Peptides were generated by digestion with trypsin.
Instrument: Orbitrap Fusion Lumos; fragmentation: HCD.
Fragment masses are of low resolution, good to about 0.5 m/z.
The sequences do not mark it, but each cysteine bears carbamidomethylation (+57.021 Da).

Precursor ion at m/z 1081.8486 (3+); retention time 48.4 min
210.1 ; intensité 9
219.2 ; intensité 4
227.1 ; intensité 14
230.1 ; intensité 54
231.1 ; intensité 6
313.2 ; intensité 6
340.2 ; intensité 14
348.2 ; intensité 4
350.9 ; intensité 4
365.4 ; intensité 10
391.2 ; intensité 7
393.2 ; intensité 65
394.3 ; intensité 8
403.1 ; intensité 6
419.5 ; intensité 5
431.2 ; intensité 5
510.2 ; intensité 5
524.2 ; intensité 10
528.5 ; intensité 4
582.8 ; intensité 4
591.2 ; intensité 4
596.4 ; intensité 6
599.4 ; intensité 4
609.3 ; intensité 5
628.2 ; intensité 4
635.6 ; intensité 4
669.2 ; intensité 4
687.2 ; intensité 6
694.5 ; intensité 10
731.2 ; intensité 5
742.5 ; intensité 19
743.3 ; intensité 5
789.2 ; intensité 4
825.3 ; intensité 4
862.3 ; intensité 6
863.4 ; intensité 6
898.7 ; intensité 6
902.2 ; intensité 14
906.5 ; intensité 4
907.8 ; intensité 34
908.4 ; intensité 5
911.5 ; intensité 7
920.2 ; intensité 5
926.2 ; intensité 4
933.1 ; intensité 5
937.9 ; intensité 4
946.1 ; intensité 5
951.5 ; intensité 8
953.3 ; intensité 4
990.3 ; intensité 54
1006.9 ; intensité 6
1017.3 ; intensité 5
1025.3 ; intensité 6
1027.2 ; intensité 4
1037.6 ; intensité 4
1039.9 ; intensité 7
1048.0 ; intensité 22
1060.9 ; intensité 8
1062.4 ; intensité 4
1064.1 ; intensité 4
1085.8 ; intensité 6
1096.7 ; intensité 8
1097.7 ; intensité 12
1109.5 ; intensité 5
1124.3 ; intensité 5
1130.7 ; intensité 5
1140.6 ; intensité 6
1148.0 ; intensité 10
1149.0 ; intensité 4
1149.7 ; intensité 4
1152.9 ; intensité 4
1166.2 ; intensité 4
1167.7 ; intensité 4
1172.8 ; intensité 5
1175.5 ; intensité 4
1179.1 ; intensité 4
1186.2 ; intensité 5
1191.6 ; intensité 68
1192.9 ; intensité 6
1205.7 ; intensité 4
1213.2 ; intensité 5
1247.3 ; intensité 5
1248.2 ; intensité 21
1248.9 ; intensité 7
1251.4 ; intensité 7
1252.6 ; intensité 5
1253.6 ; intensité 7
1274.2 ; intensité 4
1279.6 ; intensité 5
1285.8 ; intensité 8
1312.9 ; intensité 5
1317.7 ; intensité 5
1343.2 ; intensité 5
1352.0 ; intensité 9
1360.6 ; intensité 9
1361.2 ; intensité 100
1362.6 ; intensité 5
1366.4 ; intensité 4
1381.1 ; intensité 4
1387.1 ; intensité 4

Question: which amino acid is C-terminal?
K = lysine.

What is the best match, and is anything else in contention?
1) DNYMPEISTVDPSQLTSIKVDTDTSDMLK [99%]

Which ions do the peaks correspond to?
1191.6 (y22 2+), 393.2 (b3), 230.1 (b2), 990.3 (y18 2+), 907.8 (y25 3+), 1048.0 (y19 2+), 694.5 (y6), 524.2 (b4), 1148.0 (y21 2+), 365.4 (a3), 1360.6 (y25 2+ or b25-H2O 2+), 1352.0 (y25-H2O 2+), 394.3 (b3 M+1), 391.2 (y3), 863.4 (b7), 1362.6 (b12)

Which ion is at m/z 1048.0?
The peak at m/z 1048.0 is assigned to y19 2+, which represents the last 19 residues (DPSQLTSIKVDTDTSDMLK), charge 2+.

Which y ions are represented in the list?
y3, y6, y18, y19, y21, y22 and y25.

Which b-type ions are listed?
b2, b3, b4, b7 and b12.

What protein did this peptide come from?
Small ribosomal subunit protein eS17 (rps-17, O01692), residues 82 to 110.